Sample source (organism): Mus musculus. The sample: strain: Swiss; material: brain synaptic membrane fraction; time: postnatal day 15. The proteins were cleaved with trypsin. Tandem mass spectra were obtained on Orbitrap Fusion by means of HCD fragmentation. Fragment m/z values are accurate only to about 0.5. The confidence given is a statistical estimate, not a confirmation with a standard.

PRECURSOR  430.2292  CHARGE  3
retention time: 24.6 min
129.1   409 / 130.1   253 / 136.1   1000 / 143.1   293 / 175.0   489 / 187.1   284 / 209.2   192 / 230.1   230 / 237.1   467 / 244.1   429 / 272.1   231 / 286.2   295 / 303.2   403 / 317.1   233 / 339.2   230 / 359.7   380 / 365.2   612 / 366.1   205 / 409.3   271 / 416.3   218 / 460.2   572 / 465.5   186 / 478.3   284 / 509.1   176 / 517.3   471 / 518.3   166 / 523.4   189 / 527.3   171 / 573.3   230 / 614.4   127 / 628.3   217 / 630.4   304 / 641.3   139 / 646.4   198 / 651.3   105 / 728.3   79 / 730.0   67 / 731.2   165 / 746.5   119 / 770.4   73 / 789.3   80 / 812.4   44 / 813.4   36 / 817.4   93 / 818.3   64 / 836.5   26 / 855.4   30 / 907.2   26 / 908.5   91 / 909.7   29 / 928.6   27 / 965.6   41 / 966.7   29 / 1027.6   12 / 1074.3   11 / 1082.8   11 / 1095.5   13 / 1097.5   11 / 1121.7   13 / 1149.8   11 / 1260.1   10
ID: KCEPIVM[Oxidation]TVPR (good)
Modifications: oxidation on M7
Molecular formula: C55H97N15O16S2
Intensity explained: 29%
Backbone bonds with an ion: 7 of 10
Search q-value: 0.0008
Protein match: Coronin-1B (Coro1b, Q9WUM3)
Protein positions: 344-354
Taxon: Mus musculus
Peaks accounted for:
129.1   409 ? / 130.1   253 ? / 136.1   1000 ? / 143.1   293 ? / 175.0   489 y1 / 187.1   284 ? / 209.2   192 ? / 230.1   230 b4(2+) / 237.1   467 y4(2+) / 244.1   429 ? / 272.1   231 y2 / 286.2   295 b5(2+) / 303.2   403 ? / 317.1   233 ? / 339.2   230 ? / 359.7   380 y6(2+) / 365.2   612 ? / 366.1   205 ? / 409.3   271 b7(2+) / 416.3   218 y7(2+) / 460.2   572 b8(2+) / 465.5   186 ? / 478.3   284 ? / 509.1   176 b9(2+) / 517.3   471 ? / 518.3   166 ? / 523.4   189 ? / 527.3   171 ? / 573.3   230 ? / 614.4   127 ? / 628.3   217 ? / 630.4   304 ? / 641.3   139 ? / 646.4   198 ? / 651.3   105 ? / 728.3   79 ? / 730.0   67 ? / 731.2   165 ? / 746.5   119 ? / 770.4   73 ? / 789.3   80 ? / 812.4   44 ? / 813.4   36 ? / 817.4   93 b7 / 818.3   64 ? / 836.5   26 ? / 855.4   30 ? / 907.2   26 ? / 908.5   91 ? / 909.7   29 ? / 928.6   27 y8 / 965.6   41 ? / 966.7   29 ? / 1027.6   12 ? / 1074.3   11 ? / 1082.8   11 ? / 1095.5   13 ? / 1097.5   11 ? / 1121.7   13 ? / 1149.8   11 ? / 1260.1   10 ?